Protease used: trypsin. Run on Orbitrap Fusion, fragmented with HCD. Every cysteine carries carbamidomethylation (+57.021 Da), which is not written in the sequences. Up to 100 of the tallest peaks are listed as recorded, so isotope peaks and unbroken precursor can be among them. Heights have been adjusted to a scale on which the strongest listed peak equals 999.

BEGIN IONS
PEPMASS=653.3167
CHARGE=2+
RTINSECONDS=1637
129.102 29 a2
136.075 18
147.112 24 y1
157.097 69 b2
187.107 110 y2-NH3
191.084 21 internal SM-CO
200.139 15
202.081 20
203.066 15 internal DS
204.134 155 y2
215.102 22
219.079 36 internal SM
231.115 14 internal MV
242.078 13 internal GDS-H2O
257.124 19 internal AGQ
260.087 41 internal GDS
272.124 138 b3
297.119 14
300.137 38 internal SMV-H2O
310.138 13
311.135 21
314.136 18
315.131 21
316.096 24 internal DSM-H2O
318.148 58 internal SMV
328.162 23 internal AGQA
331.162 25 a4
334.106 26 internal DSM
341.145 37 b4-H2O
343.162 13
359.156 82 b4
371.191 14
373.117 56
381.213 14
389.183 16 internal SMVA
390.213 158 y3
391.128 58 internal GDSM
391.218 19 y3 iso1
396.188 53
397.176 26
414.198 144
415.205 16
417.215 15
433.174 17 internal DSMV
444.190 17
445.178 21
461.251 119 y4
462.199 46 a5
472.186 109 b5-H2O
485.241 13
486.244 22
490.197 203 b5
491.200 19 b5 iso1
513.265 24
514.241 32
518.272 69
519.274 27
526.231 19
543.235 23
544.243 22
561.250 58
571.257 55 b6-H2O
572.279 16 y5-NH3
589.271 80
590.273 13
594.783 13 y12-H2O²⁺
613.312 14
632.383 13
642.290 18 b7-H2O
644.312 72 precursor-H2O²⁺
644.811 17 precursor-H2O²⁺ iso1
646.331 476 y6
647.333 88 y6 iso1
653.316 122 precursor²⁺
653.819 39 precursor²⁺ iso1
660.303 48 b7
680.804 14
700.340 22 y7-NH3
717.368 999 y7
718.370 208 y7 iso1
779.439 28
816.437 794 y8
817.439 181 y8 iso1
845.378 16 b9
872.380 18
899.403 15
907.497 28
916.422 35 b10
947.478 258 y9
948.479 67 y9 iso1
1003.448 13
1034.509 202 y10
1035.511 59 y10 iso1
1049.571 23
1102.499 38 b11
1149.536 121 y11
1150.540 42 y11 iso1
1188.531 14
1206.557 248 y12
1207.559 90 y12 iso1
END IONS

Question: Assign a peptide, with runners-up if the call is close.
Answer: VGDSMVAGQAWGK
Probability: 0.99
Lower-ranked matches: n/a